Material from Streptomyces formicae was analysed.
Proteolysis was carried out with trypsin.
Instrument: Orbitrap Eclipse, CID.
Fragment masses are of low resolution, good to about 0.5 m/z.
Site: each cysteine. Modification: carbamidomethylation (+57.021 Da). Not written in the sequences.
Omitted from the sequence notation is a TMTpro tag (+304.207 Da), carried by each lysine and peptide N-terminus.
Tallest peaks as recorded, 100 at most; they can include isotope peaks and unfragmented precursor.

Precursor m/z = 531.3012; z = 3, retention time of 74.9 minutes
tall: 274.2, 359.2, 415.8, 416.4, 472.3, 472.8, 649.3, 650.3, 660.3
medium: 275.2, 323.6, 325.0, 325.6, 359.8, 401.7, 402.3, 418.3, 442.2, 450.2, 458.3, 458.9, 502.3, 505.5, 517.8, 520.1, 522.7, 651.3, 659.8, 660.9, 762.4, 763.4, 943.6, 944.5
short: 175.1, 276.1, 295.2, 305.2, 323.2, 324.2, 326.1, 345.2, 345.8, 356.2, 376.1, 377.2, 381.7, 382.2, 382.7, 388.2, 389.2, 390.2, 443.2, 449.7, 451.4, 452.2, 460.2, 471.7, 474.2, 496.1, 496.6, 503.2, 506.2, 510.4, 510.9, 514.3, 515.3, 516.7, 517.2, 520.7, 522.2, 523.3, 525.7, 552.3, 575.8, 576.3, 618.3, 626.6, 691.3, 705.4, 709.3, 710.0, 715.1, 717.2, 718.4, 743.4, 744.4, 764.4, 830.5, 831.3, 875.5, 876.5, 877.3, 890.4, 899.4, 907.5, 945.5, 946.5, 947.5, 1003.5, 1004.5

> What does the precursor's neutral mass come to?
The expression (m/z − 1.00728) × 3 evaluates to 1590.882 Da.

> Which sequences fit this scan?
  HFGALLPYDVR (very high, 99%)

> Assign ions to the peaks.
y2 at 274.2, y3 at 389.2, y4 at 552.3, y5 at 649.3, y5^2 at 325.0, y6 at 762.4, y6^2 at 381.7, y7 at 875.5, y9^2 at 502.3, y10^2 at 575.8, b1 at 442.2, b4^2 at 359.2, b5 at 830.5, b5^2 at 415.8, b6 at 943.6, b6^2 at 472.3, b9^2 at 660.3

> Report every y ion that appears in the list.
y2, y3, y4, y5, y6, y7, y9 and y10.

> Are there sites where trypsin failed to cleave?
Missed sites: 0.

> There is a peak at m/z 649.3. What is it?
Peak m/z 649.3 -> y5: the last 5 residues (PYDVR), charge 1+.